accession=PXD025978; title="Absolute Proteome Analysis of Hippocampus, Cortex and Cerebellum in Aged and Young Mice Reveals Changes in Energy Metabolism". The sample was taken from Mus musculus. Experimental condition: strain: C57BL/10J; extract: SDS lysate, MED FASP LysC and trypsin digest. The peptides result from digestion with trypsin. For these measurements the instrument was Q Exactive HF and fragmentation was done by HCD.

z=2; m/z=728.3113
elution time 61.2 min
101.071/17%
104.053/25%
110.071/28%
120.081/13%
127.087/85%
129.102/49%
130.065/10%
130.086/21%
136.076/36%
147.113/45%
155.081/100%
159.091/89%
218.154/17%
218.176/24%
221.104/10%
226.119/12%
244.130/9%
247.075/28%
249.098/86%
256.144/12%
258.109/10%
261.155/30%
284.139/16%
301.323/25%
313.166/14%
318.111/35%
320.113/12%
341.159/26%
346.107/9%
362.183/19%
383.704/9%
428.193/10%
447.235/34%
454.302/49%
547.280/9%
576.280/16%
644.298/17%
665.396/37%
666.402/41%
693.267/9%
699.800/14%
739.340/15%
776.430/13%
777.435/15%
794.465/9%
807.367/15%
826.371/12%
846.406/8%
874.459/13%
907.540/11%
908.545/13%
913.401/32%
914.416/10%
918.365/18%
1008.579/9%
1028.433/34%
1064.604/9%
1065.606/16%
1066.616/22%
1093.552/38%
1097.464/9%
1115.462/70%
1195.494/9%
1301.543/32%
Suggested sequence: GPWSDSSYEWNK
How sure: 0.99
Could also be: none
Modifications: none
Calculated monoisotopic mass: 1454.6103 Da
Error: -1.5 ppm
Intensity explained: 50%
Bond coverage: 11 of 11
From protein: Calpain-1 catalytic subunit (Capn1, O35350)
Protein positions: 305-316
Species: Mus musculus
Measured neutral mass: 1454.608 Da
Order taken from the database: none
Fragment ions: a2+ 127.087, y1-H2O+ 129.102, y1-NH3+ 130.086, imm Y 136.076, y1+ 147.113, b2+ 155.081, imm W 159.091, y2-NH3+ 244.130, int. PW-CO 256.144, y2+ 261.155, int. PW 284.139, a3+ 313.166, b3+ 341.159, b4+ 428.193, y3+ 447.235, y4+ 576.280, y11++ 699.800, y5+ 739.340, y6+ 826.371, y7+ 913.401, y8+ 1028.433, y9+ 1115.462, y10+ 1301.543
Further peaks fit a co-eluting peptide: MDAAGTLQPNPPLK, charge 2, m/z 726.88; its peaks: b2+ 247.075, b3+ 318.111, y4+ 454.302, y6+ 665.396, y10+ 1064.604